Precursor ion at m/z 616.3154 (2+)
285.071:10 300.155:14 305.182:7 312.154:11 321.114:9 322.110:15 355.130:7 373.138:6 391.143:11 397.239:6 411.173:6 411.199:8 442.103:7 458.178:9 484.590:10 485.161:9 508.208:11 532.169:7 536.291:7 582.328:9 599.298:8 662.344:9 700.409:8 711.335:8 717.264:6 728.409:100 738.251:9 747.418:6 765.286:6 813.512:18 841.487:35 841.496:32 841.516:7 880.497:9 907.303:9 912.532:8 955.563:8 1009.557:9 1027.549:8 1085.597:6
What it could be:
#1 FRPDVILADGE | 60%
#2 something else | 40%
Marked peaks: 300.16 -> internal-LAD, 312.15 -> internal-PDV, 373.14 -> y4-H2O, 391.14 -> y4, 599.30 -> y6-H2O, 700.41 -> a6, 728.41 -> b6, 841.50 -> b7, 912.53 -> b8, 1009.56 -> b9-H2O, 1027.55 -> b9

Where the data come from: Sample organism: Caulobacter vibrioides NA1000. Sample conditions: strain: NA1000; medium: PYE. Proteolytic enzyme: trypsin. Source instrument: timsTOF Pro.